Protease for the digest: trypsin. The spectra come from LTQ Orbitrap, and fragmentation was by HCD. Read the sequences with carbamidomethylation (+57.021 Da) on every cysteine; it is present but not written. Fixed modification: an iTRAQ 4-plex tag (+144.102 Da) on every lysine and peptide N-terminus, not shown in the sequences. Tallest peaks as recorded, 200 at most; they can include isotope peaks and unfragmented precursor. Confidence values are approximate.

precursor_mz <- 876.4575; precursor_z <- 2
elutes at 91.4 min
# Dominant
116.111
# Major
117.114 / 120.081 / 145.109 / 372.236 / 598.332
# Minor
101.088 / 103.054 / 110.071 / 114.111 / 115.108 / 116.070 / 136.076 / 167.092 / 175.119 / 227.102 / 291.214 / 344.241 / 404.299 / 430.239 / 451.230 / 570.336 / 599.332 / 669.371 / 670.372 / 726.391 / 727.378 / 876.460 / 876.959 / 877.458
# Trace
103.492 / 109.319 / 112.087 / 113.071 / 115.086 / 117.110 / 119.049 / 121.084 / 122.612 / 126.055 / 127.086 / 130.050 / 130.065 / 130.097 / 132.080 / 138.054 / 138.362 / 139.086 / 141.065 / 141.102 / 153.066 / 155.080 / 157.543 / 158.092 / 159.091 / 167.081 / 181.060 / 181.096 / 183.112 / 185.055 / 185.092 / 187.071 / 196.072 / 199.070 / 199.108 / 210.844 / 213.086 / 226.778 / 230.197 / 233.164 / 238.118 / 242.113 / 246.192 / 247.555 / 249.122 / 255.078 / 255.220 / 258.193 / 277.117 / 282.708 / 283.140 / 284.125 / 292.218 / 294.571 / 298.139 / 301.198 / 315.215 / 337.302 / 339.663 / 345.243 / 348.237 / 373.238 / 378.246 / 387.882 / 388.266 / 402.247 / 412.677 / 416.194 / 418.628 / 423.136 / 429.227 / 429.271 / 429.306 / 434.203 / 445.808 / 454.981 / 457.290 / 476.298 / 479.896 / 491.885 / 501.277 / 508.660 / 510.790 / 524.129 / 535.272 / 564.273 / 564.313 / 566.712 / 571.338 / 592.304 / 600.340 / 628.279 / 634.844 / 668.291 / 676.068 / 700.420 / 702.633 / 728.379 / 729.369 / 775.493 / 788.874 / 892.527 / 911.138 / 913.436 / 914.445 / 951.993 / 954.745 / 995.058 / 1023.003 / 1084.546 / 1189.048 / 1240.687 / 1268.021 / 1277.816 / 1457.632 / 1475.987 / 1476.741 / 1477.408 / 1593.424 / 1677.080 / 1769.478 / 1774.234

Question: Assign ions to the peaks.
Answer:
y1 +R: 175.119
y3 +FE: 451.230
y4 +L: 564.313
y5 +Y: 727.378
y7 +GE: 913.436
b1 +L: 258.193
b2 +G: 315.215
b3 +G: 372.236
b5 +PE: 598.332
b6 +A: 669.371
b7 +G: 726.391
y1-NH3: 158.092
y3-NH3: 434.203
a1: 230.197
a3: 344.241
a5: 570.336
prec 2+: 876.460
internal-GP-CO: 127.086
internal-GP: 155.080
internal-GE: 187.071
internal-PE-CO: 199.108
internal-PE: 227.102
internal-FE-CO: 249.122
internal-FE: 277.117
internal-GPE: 284.125
internal-PEA: 298.139
imm(R-NH3): 112.087
imm(F): 120.081
imm(Y): 136.076
intact tag: 145.109
tag reporter: 114.111
tag reporter: 115.108
tag reporter: 116.111
tag reporter: 117.110
tag reporter: 117.114
imm(F) isotope: 121.084
a3 isotope: 345.243
b3 isotope: 373.238
a5 isotope: 571.338
b5 isotope: 599.332
b5 2nd isotope: 600.340
b6 isotope: 670.372
y5 isotope: 728.379
prec 2+ isotope: 876.959
prec 2+ 2nd isotope: 877.458
y7 isotope: 914.445

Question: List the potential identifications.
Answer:
1) LGGPEAGLGEYLFER - very strong